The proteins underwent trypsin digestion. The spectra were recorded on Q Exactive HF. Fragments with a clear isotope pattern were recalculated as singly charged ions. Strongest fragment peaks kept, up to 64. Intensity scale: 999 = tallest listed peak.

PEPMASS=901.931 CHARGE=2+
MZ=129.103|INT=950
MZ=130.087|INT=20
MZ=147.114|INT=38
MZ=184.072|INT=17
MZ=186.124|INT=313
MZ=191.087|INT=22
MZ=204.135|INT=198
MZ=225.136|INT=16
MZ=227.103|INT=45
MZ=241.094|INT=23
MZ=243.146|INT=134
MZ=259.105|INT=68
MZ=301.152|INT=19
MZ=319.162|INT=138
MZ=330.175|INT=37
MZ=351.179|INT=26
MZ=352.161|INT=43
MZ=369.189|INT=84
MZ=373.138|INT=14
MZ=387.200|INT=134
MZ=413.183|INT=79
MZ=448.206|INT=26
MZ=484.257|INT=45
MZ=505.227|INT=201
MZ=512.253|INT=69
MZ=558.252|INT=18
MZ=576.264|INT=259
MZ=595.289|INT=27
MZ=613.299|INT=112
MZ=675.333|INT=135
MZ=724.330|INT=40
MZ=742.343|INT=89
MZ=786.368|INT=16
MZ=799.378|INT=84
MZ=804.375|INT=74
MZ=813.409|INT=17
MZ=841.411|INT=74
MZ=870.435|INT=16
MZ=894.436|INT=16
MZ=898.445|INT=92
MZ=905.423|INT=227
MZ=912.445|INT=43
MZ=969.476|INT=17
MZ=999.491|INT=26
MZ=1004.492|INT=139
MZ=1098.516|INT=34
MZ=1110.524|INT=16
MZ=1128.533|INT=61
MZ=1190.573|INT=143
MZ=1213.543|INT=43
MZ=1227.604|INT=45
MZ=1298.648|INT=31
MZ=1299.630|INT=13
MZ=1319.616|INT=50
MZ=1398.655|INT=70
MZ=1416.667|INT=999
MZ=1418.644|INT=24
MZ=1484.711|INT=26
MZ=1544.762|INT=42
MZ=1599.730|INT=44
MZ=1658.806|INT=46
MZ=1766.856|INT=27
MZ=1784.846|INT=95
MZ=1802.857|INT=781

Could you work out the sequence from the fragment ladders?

Since the precursor at m/z 901.931 has charge 2+, its neutral mass is 1801.847 Da.

y series | from C-terminus | start H2O + H+ (19.018):
y1 147.114: +128.096 = K
y2 204.135: +57.021 = G
y3 319.162: +115.027 = D
y4 448.206: +129.044 = E
y5 505.227: +57.021 = G
y6 576.264: +71.037 = A
y7 675.333: +99.069 = V
y8 804.375: +129.042 = E
y9 905.423: +101.048 = T
y10 1004.492: +99.069 = V
y11 1190.573: +186.081 = W
y12 1319.616: +129.043 = E
y13 1416.667: +97.051 = P
y14 1544.762: +128.095 = K
y(n) 1658.806: +114.044 = tentatively N, or G + G
From the final y ion to the whole peptide (MH+): 144.05 = a gap consistent with G + S

b ladder, read from the N-terminal end, beginning with a proton (1.007):
b(n) 259.105: +258.098 = tentatively E + E
b(n) 387.200: +128.095 = K
b(n) 484.257: +97.057 = P
b(n) 613.299: +129.042 = E
b(n) 799.378: +186.079 = W
b(n) 898.445: +99.067 = V
b(n) 999.491: +101.046 = T
b(n) 1128.533: +129.042 = E
b(n) 1227.604: +99.071 = V
b(n) 1298.648: +71.044 = A
b(n) 1484.711: +186.063 = a gap consistent with W, or A + D, or E + G
b(n) 1599.730: +115.019 = D
Step from the final b ion to the whole peptide (MH+ - H2O): 185.11 = a gap consistent with G + K

Together the steps give <gap 144.05><gap 114.044>KPEWVTEVAGEDGK, with each open stretch written as its mass.

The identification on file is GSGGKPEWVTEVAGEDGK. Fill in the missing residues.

Gap 144.05 -> GS (144.053)
Gap 114.044 -> GG (114.043)
Calculated mass 1801.848 Da; observed 1801.847 Da.

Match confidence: confident
Explained peaks: 1416.667: y13; 129.103: y1-18; 1802.857: precursor; 186.124: y2-18; 576.264: y6; 905.423: y9; 505.227: y5; 204.135: y2; 1190.573: y11; 1004.492: y10; 319.162: y3; 675.333: y7; 387.200: b5; 243.146: int. GGK; 613.299: b7; 898.445: b9; 742.343: int. PEWVTE; 369.189: b5-18; 799.378: b8; 413.183: int. PEW; 804.375: y8; 1398.655: y13-18; 512.253: int. PEWV; 259.105: b4; 1128.533: b11; 1319.616: y12; 1658.806: y16; 1227.604: b12; 484.257: b6; 227.103: int. PE; 1599.730: b16; 1544.762: y14; 147.114: y1; 1298.648: b13; 595.289: b7-18; 448.206: y4; 1484.711: b15; 999.491: b10; 241.094: b4-18; 130.087: y1-17; 301.152: y3-18; 558.252: y6-18; 184.072: b3-18; 1110.524: b11-18; 786.368: y8-18; 373.138: int. AGED